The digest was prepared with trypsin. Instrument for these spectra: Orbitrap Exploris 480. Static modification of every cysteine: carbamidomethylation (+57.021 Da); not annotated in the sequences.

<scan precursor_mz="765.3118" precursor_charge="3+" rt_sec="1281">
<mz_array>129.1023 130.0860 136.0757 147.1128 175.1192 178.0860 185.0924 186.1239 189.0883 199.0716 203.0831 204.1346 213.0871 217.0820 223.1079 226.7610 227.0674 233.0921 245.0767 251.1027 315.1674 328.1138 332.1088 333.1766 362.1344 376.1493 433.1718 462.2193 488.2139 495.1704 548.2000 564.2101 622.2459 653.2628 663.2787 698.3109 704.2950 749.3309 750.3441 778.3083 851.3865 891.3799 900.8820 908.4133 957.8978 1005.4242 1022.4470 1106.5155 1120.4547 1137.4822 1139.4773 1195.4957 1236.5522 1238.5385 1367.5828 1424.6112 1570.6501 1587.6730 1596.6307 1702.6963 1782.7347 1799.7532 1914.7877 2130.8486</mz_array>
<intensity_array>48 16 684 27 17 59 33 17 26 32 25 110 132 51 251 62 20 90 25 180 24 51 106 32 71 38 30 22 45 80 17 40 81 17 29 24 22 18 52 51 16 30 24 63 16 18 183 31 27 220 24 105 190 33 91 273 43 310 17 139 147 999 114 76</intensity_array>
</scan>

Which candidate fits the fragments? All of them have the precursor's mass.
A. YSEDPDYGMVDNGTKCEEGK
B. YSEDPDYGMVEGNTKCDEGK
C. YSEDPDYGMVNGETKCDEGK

Answer: A
In terms of matched b and y ions, the counts are 21 for A, 15 for B and 15 for C.

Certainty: 0.99
Peak identities: 1799.7532 (y16), 136.0757 (immonium Y), 1587.6730 (y14), 1424.6112 (y13), 223.1079 (a2), 1137.4822 (y10), 1236.5522 (y11), 1022.4470 (y9), 251.1027 (b2), 1782.7347 (y16-NH3), 1702.6963 (y15), 213.0871 (internal DP), 1914.7877 (y17), 204.1346 (y2), 332.1088 (internal SED), 1367.5828 (y12), 233.0921 (b2-H2O), 622.2459 (y5), 495.1704 (b4), 2130.8486 (y19), 362.1344 (b3-H2O), 908.4133 (y8), 750.3441 (y6), 217.0820 (internal SE), 328.1138 (internal DPD), 129.1023 (y1-H2O), 1570.6501 (y14-NH3), 564.2101 (internal PDYGM), 376.1493 (internal PDY), 185.0924 (internal DP-CO), 333.1766 (y3), 199.0716 (internal SE-H2O), 891.3799 (y8-NH3), 433.1718 (internal PDYG), 663.2787 (internal PDYGMV), 1120.4547 (y10-NH3), 147.1128 (y1), 189.0883 (internal SE-CO), 245.0767 (internal ED), 315.1674 (y3-H2O), 462.2193 (y4), 704.2950 (y13-NH3^2+), 227.0674 (internal ED-H2O), 1005.4242 (y9-NH3), 186.1239 (y2-H2O), 957.8978 (y17^2+), 130.0860 (y1-NH3), 851.3865 (y7)